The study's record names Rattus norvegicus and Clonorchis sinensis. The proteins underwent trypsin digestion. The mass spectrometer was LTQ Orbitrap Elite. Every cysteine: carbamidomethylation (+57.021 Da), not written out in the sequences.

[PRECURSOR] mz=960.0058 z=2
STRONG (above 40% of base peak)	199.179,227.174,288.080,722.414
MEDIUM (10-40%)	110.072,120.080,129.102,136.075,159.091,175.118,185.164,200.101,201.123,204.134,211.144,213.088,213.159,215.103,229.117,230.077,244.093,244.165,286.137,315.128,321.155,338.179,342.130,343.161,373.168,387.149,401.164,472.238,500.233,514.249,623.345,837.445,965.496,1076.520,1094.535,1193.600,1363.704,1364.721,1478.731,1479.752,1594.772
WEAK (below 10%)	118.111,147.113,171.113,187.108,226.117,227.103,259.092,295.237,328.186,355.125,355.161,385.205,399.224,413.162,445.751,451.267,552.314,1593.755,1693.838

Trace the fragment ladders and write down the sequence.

The neutral mass is 1917.997 Da for the 2+ precursor at m/z 960.0058.

The y-ion series, read from the C-terminus, with a start of 19.018 (water plus a proton):
y1 175.118: +156.100 = R
y2 338.179: +163.061 = Y
y3 451.267: +113.088 = L/I
y4 552.314: +101.047 = T
y5 623.345: +71.031 = A
y6 722.414: +99.069 = V
y7 837.445: +115.031 = D
y8 965.496: +128.051 = Q
y9 1094.535: +129.039 = E
y10 1193.600: +99.065 = V
y12 1363.704: +170.104 = maybe A + V, or G + L/I; order not shown
y13 1478.731: +115.027 = D
y14 1593.755: +115.024 = D
Step from the final y ion to the whole peptide (MH+): 325.25 = unidentified residues

Partial sequence: <325.25>DD<170.104>VEQDVATLYR. Read L as L or I.

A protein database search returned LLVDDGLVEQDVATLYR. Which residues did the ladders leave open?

325.25: LLV, 325.237 by calculation
170.104: GL, 170.106 by calculation
The peptide's calculated mass is 1918.005 Da.

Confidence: secure
Peak labels:
imm(Y)	136.075
int. GL	171.113
y1	175.118
int. LV-CO	185.164
int. VD-CO	187.108
a2	199.179
int. VE-CO	201.123
int. LV	213.159
int. VD	215.103
b2	227.174
int. VE	229.117
int. DGL	286.137
int. DDG	288.080
y2-NH3	321.155
int. LVD	328.186
y2	338.179
int. DGLV	385.205
int. VDDG	387.149
int. DDGL	401.164
y3	451.267
y4	552.314
y5	623.345
y6	722.414
y7	837.445
y8	965.496
y9-H2O	1076.520
y9	1094.535
y10	1193.600
y12	1363.704
y13	1478.731
y14	1593.755